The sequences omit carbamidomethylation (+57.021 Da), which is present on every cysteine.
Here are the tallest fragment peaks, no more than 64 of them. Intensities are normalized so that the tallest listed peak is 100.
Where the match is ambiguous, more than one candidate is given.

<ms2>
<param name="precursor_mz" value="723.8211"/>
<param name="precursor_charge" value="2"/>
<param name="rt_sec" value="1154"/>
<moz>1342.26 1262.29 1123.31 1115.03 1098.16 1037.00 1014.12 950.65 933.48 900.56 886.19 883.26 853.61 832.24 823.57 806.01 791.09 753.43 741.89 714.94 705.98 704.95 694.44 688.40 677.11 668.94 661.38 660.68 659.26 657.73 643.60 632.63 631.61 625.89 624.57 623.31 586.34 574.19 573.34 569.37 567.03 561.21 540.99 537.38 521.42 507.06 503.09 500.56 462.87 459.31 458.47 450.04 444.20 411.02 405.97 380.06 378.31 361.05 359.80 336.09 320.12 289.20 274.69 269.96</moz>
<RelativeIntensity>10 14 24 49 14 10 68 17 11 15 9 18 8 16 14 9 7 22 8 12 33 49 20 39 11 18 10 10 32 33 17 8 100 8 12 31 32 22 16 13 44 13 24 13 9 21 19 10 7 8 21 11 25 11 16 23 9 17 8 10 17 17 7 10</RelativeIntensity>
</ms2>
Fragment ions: y6 = 753.43 | y8 = 1014.12 | y10 = 1262.29 | y10²⁺ = 631.61 | y11²⁺ = 688.40 | b6 = 694.44 | y2-H2O = 289.20 | y7-NH3 = 883.26 | b10-NH3 = 1123.31 | prec-H2O²⁺ = 714.94
What it could be:
1) AIFTNM[+15.9949]ETTDCK (99%)
Modifications: oxidation on M6
Theoretical neutral mass: 1445.6167 Da
Mass error: +7.6 ppm
Intensity explained: 27%
Bonds covered: 4 of 11
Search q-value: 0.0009
Taxon: Trichococcus patagoniensis
Neutral mass: 1445.628 Da

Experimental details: Species: Trichococcus patagoniensis. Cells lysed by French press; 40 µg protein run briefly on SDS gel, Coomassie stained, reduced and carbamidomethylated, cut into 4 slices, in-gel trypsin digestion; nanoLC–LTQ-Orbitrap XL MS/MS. The digesting enzyme was trypsin. For these spectra the fragmentation method was CID. The fragment scans are low resolution (about ±0.5 m/z).